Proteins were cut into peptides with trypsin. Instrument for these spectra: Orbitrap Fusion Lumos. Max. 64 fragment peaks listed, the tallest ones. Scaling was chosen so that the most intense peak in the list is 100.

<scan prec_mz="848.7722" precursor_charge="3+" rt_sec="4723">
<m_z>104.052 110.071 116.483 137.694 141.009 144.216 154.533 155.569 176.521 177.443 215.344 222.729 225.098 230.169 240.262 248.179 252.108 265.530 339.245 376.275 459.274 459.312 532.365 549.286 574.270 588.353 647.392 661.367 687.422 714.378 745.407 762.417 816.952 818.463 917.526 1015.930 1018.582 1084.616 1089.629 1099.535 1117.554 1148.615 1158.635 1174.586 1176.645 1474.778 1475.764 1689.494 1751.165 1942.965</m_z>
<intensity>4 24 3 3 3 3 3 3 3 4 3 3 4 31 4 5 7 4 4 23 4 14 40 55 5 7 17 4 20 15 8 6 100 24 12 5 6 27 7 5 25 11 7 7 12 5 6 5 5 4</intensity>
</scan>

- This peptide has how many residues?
  The peptide has 20 residues.

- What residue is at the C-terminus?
  Residue: lysine (K).

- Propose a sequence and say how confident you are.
  (+229.16)-STIGVMVTASHNPEEDN(+0.98)GVK(+229.16) [secure, 99%]

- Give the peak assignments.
  104.052 = M immonium, 110.071 = H immonium, 225.098 = int. SH, 230.169 = cleaved tag, 252.108 = int. HN, 376.275 = y1, 532.365 = y3, 588.353 = b4, 647.392 = y4, 687.422 = b5, 714.378 = b12^2, 762.417 = y5, 818.463 = b6, 917.526 = b7, 1018.582 = b8, 1099.535 = y8-H2O, 1117.554 = y8, 1158.635 = b10-H2O, 1176.645 = b10